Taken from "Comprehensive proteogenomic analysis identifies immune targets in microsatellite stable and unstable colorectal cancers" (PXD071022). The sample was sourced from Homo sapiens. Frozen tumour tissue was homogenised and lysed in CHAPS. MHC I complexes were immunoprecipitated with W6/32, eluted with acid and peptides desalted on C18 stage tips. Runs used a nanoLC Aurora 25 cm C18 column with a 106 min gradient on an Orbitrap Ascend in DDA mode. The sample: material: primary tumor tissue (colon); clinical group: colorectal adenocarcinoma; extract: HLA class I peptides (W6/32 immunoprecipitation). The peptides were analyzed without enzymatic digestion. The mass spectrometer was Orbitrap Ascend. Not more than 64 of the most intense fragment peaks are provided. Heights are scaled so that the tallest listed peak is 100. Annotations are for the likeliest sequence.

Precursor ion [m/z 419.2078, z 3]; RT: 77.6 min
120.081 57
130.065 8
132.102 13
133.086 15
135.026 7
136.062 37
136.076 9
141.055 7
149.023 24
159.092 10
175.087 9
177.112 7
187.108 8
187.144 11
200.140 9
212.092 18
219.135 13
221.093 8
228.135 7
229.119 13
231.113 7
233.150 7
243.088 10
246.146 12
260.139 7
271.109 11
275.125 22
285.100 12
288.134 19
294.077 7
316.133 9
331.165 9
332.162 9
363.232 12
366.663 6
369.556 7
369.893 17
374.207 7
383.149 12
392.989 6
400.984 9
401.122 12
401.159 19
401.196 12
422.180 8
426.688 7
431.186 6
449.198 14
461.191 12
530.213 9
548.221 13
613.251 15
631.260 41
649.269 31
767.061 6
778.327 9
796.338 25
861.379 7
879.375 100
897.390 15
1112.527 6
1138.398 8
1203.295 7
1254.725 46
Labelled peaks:
| m/z | ion |
|---|---|
| 132.102 | y1 |
| 246.146 | y2 |
| 275.125 | b2 |
| 461.191 | b4 |
| 548.221 | b5 |
| 649.269 | b6 |
| 796.338 | b7 |
| 897.390 | b8 |
| 449.198 | b8 2+ |
| 228.135 | y2-H2O |
| 229.119 | y2-NH3 |
| 530.213 | b5-H2O |
| 631.260 | b6-H2O |
| 316.133 | b6-H2O 2+ |
| 778.327 | b7-H2O |
| 879.375 | b8-H2O |
| 120.081 | immonium F |
Candidate: HHDASTFTINI
ID confidence: confident
Theoretical neutral mass: 1254.5993 Da
Matched intensity: 43%
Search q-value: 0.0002
Neutral mass: 1254.602 Da
Residues whose order the peaks leave open: D3-A4